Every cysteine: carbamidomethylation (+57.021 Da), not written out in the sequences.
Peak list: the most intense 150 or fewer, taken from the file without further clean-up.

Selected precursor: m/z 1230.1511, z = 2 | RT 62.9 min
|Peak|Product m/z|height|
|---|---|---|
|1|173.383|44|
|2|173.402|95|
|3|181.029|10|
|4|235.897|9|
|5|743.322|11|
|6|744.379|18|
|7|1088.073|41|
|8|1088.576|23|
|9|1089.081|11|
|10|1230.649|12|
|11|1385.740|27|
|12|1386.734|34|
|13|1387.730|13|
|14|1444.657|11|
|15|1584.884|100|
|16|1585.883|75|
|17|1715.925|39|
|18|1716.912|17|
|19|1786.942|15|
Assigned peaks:
m/z 1584.884: y14
m/z 1585.883: y14 isotope
m/z 1715.925: y15
m/z 744.379: b7
m/z 1786.942: y16
First choice: IEETSLAMPATLIEIDLTTLER (60%) or another sequence or form (40%)
Observed mass: 2458.288 Da

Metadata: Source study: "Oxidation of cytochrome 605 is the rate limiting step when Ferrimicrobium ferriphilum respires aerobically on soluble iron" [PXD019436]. Source organism: Ferrimicrobium acidiphilum DSM 19497. Sample conditions: run type: fraction series; strain: DSM 19497; material: cells; fraction: basic reverse phase fraction 12. The protease here was trypsin. Fragmentation by HCD; spectra measured on Orbitrap Fusion.